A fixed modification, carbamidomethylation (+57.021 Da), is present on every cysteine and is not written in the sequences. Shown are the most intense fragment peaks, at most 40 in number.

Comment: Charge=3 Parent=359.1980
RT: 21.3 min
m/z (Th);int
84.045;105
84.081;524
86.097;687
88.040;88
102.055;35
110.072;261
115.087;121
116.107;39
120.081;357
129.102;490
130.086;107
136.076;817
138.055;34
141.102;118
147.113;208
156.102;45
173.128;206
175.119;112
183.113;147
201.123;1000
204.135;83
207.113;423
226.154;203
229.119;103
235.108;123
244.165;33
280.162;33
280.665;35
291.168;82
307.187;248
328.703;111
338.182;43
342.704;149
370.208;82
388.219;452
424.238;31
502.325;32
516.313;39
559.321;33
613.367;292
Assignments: y1 147.113, y2 204.135, y3 291.168, y4 388.219, y5 516.313, y6 613.367, y6++ 307.187, y7++ 342.704, y8++ 424.238, b2 229.119, y1-H2O 129.102, y1-NH3 130.086, y4-H2O 370.208, a1 88.040, a2 201.123, internal-YA-CO 207.113, internal-PK 226.154, internal-YA 235.108, Imm-K-NH3 84.081, Imm-L/I 86.097, Imm-Y 136.076
Possible peptides:
- DLYAPKPSGK	near certain, 99%
Modifications: none | Calculated monoisotopic mass: 1074.5710 Da | Mass error: +1.1 ppm | Share of listed intensity explained: 77% | Protein match: Protocadherin-1 (PCDH1, Q08174) | Order taken from the database: D1-L2

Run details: The sample was taken from Homo sapiens. Proteins were subjected to digestion with trypsin. Peptides were fragmented with HCD.